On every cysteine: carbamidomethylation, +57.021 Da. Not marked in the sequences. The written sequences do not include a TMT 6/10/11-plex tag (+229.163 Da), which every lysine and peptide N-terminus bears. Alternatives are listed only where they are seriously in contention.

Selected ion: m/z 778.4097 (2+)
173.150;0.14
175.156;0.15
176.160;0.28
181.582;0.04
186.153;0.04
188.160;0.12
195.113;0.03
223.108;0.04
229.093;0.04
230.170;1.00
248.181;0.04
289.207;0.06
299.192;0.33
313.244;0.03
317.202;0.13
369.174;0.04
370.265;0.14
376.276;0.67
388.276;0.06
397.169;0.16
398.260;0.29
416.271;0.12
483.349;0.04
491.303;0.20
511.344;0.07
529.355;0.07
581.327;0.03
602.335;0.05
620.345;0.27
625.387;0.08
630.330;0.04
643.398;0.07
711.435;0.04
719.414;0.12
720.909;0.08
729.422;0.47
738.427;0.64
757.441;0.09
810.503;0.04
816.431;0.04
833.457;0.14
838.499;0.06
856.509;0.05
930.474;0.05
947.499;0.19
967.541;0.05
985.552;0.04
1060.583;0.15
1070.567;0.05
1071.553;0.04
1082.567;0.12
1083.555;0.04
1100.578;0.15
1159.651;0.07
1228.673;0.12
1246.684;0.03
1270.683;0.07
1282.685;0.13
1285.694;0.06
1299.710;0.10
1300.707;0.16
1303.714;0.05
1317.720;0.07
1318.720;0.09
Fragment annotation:
y1: 376.276
y2: 491.303
y3: 620.345
y4: 719.414
y5: 833.457
y6: 947.499
y7: 1060.583
y8: 1159.651
b1: 397.169
y3-H2O: 602.335
y5-NH3: 816.431
y6-NH3: 930.474
b2-H3PO4: 398.260
b3-H3PO4: 511.344
b4-H3PO4: 625.387
b6-H3PO4: 838.499
b7-H3PO4: 967.541
b8-H3PO4: 1082.567
a1: 369.174
a3: 581.327
precursor-H3PO4^2+: 729.422
intact tag: 230.170
Match: S(+79.97)VLNNVEDK [99%]
Formula: C58[13C]8H113N14[15N]2O24P; Cleavages seen: 8 of 8

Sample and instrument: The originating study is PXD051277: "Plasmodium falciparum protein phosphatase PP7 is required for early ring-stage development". The sample originates from Plasmodium falciparum 3D7. Digestion enzyme: trypsin. The instrument in this experiment was Orbitrap Eclipse; ions were fragmented by HCD.